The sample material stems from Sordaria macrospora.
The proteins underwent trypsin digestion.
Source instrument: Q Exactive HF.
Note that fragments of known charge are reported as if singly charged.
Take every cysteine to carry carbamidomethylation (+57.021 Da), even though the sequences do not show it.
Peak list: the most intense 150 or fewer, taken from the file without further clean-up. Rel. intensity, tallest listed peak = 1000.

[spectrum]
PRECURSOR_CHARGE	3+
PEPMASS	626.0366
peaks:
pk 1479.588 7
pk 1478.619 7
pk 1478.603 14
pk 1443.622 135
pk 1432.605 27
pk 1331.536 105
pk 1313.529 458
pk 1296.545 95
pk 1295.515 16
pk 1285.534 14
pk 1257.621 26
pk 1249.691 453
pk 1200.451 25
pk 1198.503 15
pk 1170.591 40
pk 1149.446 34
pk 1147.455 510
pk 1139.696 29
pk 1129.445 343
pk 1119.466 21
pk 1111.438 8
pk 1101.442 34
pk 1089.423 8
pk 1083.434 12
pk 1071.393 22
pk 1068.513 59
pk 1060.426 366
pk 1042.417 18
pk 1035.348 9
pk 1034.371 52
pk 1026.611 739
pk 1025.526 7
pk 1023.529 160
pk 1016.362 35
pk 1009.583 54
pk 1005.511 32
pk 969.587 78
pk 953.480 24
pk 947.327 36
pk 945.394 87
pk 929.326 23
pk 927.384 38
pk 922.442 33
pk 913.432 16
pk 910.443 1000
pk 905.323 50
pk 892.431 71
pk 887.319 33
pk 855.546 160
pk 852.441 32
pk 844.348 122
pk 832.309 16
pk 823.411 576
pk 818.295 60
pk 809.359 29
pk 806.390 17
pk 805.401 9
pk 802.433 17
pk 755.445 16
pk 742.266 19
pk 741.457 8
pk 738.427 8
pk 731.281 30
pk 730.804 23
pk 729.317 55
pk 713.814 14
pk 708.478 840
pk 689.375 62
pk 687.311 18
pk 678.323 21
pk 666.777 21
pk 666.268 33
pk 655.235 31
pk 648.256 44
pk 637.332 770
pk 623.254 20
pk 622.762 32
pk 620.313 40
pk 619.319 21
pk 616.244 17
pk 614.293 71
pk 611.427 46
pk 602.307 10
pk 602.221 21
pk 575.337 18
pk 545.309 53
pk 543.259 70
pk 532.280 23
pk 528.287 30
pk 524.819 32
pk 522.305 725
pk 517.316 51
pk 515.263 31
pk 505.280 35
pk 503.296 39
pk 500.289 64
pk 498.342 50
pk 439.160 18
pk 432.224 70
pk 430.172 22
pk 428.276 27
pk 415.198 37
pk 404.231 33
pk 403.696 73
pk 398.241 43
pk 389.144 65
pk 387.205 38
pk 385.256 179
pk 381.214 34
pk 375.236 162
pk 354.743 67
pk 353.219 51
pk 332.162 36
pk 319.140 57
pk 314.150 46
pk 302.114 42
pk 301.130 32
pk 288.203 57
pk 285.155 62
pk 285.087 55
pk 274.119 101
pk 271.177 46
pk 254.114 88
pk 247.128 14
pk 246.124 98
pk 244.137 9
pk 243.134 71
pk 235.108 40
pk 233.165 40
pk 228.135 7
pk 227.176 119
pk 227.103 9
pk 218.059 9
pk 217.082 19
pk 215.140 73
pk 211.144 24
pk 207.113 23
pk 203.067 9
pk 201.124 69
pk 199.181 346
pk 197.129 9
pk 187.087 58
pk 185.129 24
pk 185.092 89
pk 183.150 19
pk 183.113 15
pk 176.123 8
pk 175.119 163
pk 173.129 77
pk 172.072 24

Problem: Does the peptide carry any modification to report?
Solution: None.

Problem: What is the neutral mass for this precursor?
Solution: The calculation (m/z − 1.00728) × 3 returns 1875.088 Da.

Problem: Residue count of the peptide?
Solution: Peptide length = 17 residues.

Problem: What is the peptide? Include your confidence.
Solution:
- ADPSPRLIGNFPLLPLR 99%

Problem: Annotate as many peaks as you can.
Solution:
175.119,y1
176.123,y1 isotope
271.177,y2-NH3
285.155,int IGN
288.203,y2
319.140,int GNF
354.743,y6++
385.256,y3
398.241,int LIGN
428.276,y7++
432.224,int IGNF
498.342,y4
611.427,y5
708.478,y6
855.546,y7
969.587,y8
1009.583,y9-NH3
1026.611,y9
1139.696,y10

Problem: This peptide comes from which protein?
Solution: Actin-related protein 2/3 complex subunit 3 (SMACR_05714, A0A8S8ZR74), residues 10 to 26.

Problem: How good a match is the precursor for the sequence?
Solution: The m/z should be 626.0316 in theory, so the error is +7.9 ppm.

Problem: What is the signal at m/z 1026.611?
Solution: Peak m/z 1026.611 -> y9: the last 9 residues (GNFPLLPLR), charge 1+.

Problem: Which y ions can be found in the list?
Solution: y1, y2, y3, y4, y5, y6, y7, y8, y9 and y10.